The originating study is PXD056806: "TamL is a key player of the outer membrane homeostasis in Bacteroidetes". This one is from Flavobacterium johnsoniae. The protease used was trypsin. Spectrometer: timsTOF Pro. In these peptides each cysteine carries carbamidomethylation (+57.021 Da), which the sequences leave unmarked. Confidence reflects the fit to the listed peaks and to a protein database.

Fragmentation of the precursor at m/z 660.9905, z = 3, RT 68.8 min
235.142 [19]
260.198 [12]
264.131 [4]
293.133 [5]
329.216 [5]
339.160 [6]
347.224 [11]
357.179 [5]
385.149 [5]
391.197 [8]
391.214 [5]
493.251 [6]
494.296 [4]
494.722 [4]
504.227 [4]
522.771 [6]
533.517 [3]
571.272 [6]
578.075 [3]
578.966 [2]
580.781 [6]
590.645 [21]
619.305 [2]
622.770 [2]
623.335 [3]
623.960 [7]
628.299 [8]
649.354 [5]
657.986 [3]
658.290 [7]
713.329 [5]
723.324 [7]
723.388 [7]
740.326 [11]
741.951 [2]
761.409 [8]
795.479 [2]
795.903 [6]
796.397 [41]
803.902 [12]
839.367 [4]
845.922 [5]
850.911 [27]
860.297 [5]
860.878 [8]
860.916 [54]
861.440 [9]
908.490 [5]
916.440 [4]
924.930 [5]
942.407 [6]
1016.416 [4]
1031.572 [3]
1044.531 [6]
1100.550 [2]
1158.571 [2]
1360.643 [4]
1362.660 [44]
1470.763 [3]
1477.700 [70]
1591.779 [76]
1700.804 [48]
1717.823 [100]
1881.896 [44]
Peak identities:
y(3): 347.22
y(4): 494.30
y(5): 623.34
y(8): 1044.53
y(8)(2+): 522.77
y(9): 1158.57
y(11): 1362.66
y(12): 1477.70
y(13)(2+): 795.90
y(15): 1881.90
b(3): 391.20
b(5): 619.31
y(3)-18: 329.22
y(9)-17(2+): 571.27
y(14)-18: 1700.80
y(14)-18(2+): 850.91
a(2): 235.14
QLD internal: 357.18
First choice: VYQLDGFNHFHEFLSK
Probability correct: 0.99
Modified residues: none
Elemental formula: C94H129N23O25
Calculated mass: 1979.9530 Da
Precursor error: -1.7 ppm
Backbone bonds with an ion: 9 of 15
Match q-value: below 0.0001